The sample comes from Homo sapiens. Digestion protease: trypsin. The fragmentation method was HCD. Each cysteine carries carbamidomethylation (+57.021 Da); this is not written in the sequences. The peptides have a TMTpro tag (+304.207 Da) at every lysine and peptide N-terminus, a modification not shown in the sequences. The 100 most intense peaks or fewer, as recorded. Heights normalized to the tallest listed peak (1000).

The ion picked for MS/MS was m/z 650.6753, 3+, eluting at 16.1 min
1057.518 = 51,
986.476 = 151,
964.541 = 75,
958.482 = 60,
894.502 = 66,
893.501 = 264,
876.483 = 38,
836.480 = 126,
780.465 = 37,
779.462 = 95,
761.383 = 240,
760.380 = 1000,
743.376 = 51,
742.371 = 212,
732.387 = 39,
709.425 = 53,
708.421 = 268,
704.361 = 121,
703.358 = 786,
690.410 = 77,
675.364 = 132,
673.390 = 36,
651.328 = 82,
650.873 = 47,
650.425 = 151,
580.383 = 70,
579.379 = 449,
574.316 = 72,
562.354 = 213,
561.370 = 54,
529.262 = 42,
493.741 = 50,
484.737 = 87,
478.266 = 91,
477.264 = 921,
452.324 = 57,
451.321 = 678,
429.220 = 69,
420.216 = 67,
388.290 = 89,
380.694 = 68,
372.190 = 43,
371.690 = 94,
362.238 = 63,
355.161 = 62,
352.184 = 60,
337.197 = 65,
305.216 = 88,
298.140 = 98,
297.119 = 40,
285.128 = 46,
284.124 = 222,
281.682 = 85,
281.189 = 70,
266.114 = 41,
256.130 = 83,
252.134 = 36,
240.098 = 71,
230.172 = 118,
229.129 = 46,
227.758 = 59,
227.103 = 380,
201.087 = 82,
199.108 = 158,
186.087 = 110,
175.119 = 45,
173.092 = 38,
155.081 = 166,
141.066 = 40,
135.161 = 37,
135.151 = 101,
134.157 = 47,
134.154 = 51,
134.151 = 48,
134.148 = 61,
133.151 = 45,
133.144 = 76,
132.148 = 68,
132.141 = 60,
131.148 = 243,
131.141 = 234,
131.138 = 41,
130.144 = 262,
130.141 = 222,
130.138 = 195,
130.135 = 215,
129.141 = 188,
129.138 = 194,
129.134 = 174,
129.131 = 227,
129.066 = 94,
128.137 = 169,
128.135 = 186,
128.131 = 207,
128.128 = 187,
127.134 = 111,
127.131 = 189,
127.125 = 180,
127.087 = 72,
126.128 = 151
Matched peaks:
b(5) 760.380
b(2) 477.264
b(4) 703.358
y(1) 451.321
y(2) 579.379
int(PE) 227.103
y(3) 708.421
y(6) 893.501
tag reporter 130.144
tag reporter 131.148
b(5) iso1 761.383
tag reporter 131.141
tag reporter 129.131
tag reporter 130.141
int(PEG) 284.124
tag reporter 130.135
y(2)-NH3 562.354
b(5)-H2O 742.371
tag reporter 128.131
tag reporter 130.138
tag reporter 129.138
tag reporter 127.131
tag reporter 129.141
tag reporter 128.128
tag reporter 128.135
tag reporter 127.125
tag reporter 129.134
tag reporter 128.137
int(GP) 155.081
int(PE-CO) 199.108
tag reporter 126.128
b(7) 986.476
a(4) 675.364
y(5) 836.480
b(4) iso1 704.361
tag reporter 127.134
int(AGG) 186.087
tag reporter 135.151
int(PEA) 298.140
y(4) 779.462
int(AG) 129.066
b(2) iso1 478.266
intact tag 305.216
y(2)-NH3^2 281.682
int(EA) 201.087
y(3)-H2O 690.410
tag reporter 133.144
y(7) 964.541
int(GP-CO) 127.087
b(3) 574.316
y(2) iso1 580.383
tag reporter 132.148
y(6) iso1 894.502
b(1) 362.238
int(GPEA) 355.161
tag reporter 134.148
a(7) 958.482
tag reporter 132.141
y(1) iso1 452.324
y(2)-H2O 561.370
y(3) iso1 709.425
b(8) 1057.518
tag reporter 134.154
b(5)-H2O iso1 743.376
tag reporter 134.151
tag reporter 134.157
int(PEG) iso1 285.128
tag reporter 133.151
int(PEG-H2O) 266.114
tag reporter 131.138
a(5) 732.387
y(6)-NH3 876.483
int(EA-CO) 173.092
y(4) iso1 780.465
tag reporter 135.161
Putative peptide: GDPEGPEAGGAEQK [99%]
Calculated mass: 1948.9987 Da
Cleavages seen: 12 of 13
From protein: Iroquois-class homeodomain protein IRX-5 (IRX5, P78411)
Residues: 211-224
Stretches of unproven order: P6-E7